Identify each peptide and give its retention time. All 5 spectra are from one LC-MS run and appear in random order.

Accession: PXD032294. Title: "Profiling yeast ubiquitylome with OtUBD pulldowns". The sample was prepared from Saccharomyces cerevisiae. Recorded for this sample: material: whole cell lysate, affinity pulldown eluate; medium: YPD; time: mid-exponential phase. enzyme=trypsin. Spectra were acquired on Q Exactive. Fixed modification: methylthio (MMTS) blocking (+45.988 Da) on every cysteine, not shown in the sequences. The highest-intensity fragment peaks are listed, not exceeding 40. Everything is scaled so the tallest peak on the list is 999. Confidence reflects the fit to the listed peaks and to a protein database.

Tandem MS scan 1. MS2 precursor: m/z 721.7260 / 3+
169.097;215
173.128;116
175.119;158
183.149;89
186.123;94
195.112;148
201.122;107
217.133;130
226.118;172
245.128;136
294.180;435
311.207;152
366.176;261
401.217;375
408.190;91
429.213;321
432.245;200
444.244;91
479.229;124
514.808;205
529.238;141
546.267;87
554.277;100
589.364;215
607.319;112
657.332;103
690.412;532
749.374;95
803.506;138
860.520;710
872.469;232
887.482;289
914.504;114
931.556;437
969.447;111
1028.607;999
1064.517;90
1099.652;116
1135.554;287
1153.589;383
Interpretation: IDHYKPFYAPAGLTTTLVR
Conf.: secure
Explained peaks:
- 175.119: y1
- 589.364: y5
- 690.412: y6
- 860.520: y8
- 931.556: y9
- 1028.607: y10
- 514.808: y10++
- 1099.652: y11
- 366.176: b3
- 529.238: b4
- 657.332: b5
- 1064.517: b8
- 1135.554: b9
- 201.122: a2
- 169.097: internal AP
- 217.133: internal PF-CO
- 226.118: internal PAG
- 245.128: internal PF
- 408.190: internal PFY
- 479.229: internal PFYA
Elution time: 120.0 minutes

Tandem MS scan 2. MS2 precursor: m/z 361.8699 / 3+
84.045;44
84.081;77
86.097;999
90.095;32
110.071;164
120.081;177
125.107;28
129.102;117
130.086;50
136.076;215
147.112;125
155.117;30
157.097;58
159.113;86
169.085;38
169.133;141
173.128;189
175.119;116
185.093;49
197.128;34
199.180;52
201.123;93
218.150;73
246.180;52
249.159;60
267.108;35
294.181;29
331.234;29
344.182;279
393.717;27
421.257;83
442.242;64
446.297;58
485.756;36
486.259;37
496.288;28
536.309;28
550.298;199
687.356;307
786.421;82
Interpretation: LSPVHEFVR
Conf.: secure
Explained peaks:
- 175.119: y1
- 421.257: y3
- 550.298: y4
- 687.356: y5
- 344.182: y5++
- 786.421: y6
- 393.717: y6++
- 442.242: y7++
- 485.756: y8++
- 201.123: b2
- 173.128: a2
- 157.097: internal SP-CO
- 169.133: internal PV-CO
- 185.093: internal SP
- 197.128: internal PV
- 267.108: internal HE
- 84.045: Imm-E-H2O
- 86.097: Imm-L/I
- 110.071: Imm-H
- 120.081: Imm-F
- 486.259: y8++ isotope
Elution time: 70.1 minutes

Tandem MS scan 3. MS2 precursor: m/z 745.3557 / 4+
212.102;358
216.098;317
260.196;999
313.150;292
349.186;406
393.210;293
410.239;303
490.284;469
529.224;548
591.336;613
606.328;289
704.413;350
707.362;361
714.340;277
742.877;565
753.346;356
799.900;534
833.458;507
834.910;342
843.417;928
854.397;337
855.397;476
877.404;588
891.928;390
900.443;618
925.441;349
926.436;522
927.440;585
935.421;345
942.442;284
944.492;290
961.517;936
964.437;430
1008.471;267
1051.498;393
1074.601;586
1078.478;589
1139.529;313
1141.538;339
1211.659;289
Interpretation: YGKPNTTDSNTNSNASDHIQELTTELK
Conf.: secure
Explained peaks:
- 260.196: y2
- 490.284: y4
- 591.336: y5
- 704.413: y6
- 833.458: y7
- 961.517: y8
- 1074.601: y9
- 1211.659: y10
- 606.328: y10++
- 707.362: y12++
- 742.877: y13++
- 799.900: y14++
- 843.417: y15++
- 900.443: y16++
- 1051.498: y19++
- 349.186: b3
- 877.404: b8
- 964.437: b9
- 1078.478: b10
- 944.492: y8-NH3
- 834.910: y15-NH3++
- 891.928: y16-NH3++
- 942.442: y17-NH3++
- 212.102: internal PN
- 216.098: internal NT
- 313.150: internal PNT
- 529.224: internal PNTTD
Elution time: 93.5 minutes

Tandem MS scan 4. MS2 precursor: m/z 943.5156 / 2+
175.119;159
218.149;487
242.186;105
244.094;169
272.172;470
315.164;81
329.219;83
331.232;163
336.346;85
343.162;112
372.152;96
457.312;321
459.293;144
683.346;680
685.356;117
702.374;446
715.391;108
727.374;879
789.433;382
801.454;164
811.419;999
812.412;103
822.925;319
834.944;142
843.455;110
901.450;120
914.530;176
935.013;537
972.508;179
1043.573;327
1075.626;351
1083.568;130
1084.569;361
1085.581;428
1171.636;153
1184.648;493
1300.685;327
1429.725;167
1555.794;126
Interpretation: KLSKEEQELVNEQLAK
Conf.: secure
Explained peaks:
- 218.149: y2
- 331.232: y3
- 459.293: y4
- 702.374: y6
- 801.454: y7
- 914.530: y8
- 1043.573: y9
- 1171.636: y10
- 1300.685: y11
- 1429.725: y12
- 822.925: y14++
- 242.186: b2
- 329.219: b3
- 457.312: b4
- 715.391: b6
- 843.455: b7
- 972.508: b8
- 1085.581: b9
- 1184.648: b10
- 1555.794: b13
- 834.944: b14++
- 685.356: y6-NH3
- 935.013: prec-NH3++
- 244.094: internal NE
- 343.162: internal VNE
- 372.152: internal NEQ
Elution time: 72.5 minutes

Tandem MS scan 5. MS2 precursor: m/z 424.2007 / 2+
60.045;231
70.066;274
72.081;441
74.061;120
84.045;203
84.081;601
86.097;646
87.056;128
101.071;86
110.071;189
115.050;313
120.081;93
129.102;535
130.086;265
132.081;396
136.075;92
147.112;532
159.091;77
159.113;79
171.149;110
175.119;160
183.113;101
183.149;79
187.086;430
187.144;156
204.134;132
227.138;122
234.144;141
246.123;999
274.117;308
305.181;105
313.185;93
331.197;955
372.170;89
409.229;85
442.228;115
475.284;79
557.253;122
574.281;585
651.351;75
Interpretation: SWNEPSK
Conf.: secure
Explained peaks:
- 147.112: y1
- 234.144: y2
- 331.197: y3
- 574.281: y5
- 274.117: b2
- 129.102: y1-H2O
- 130.086: y1-NH3
- 313.185: y3-H2O
- 442.228: y4-H2O
- 557.253: y5-NH3
- 372.170: y6-NH3++
- 60.045: a1
- 246.123: a2
- 70.066: Imm-P
- 84.045: Imm-E-H2O
- 84.081: Imm-K-NH3
- 87.056: Imm-N
- 159.091: Imm-W
Elution time: 37.7 minutes